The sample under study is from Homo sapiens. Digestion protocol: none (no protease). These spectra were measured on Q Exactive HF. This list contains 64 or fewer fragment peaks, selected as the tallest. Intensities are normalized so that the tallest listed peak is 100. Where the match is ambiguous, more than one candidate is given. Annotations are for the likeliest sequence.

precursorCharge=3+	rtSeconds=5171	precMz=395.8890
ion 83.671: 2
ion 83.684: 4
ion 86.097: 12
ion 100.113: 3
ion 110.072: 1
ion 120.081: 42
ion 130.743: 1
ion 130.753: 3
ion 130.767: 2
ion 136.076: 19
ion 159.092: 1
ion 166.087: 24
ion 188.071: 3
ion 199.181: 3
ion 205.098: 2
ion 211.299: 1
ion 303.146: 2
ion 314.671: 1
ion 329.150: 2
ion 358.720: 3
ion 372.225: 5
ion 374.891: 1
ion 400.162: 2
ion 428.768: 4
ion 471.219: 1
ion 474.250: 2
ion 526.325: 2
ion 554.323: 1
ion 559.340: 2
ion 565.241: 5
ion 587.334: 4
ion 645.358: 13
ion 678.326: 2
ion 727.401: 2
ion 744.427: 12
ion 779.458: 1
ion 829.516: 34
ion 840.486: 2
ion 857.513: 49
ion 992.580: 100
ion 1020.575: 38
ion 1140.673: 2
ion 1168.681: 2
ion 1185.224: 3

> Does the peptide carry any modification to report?
The answer is no.

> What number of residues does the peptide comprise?
A total of 9 residues.

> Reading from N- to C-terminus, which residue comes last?
Residue: phenylalanine (F).

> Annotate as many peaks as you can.
86.097 = Imm-L/I, 120.081 = Imm-F, 136.076 = Imm-Y, 166.087 = y1, 314.671 = b5-NH3^2+, 329.150 = y2, 645.358 = b5, 727.401 = b6-NH3, 744.427 = b6, 829.516 = a7, 840.486 = b7-NH3, 857.513 = b7, 992.580 = a8, 1020.575 = b8

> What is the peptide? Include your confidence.
GRFQRVLYF
Reliability: strong
Close rivals: n/a

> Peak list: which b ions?
b5, b6, b7 and b8.

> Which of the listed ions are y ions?
y1 and y2.